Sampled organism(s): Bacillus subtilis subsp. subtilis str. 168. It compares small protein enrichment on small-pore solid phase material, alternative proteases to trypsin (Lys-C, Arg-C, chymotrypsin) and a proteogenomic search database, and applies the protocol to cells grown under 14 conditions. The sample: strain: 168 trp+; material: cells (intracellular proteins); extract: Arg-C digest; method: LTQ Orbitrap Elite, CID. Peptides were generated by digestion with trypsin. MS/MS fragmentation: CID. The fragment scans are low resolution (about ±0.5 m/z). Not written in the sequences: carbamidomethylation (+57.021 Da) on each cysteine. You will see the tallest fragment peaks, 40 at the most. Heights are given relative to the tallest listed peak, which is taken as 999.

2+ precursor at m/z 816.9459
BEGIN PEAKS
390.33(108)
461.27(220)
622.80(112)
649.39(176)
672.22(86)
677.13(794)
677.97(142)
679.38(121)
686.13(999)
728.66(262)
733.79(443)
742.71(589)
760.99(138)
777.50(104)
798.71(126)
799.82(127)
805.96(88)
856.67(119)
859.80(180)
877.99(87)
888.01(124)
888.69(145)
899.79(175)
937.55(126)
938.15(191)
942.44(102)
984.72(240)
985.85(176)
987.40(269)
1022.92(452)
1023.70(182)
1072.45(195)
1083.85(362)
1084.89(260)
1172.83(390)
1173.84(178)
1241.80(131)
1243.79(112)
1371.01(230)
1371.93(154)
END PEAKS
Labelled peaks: 649.39 y6; 777.50 y7 +Q; 1172.83 y11; 1243.79 y12 +A; 622.80 y12++; 390.33 b3 +YIL; 461.27 b4 +A; 856.67 b8; 984.72 b9 +Q; 1083.85 b10 +V; 1241.80 b12 +GT; 1371.01 b13 +E; 686.13 b13++; 742.71 b14++ +I; 985.85 b9 M+1; 1084.89 b10 M+1; 1173.84 y11 M+1; 1371.93 b13 M+1
Best candidate: YILAPKGIQVGTEIM
P(correct): 0.99
Also possible: none close
Mods: none
Monoisotopic mass: 1631.8957 Da
Error: -11.3 ppm
Intensity explained: 51%
Cleavages seen: 8 of 14
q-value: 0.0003
Source protein: Large ribosomal subunit protein uL2 (rplB, P42919)
Observed mass: 1631.877 Da
Peptide ends: one end was not made by the enzyme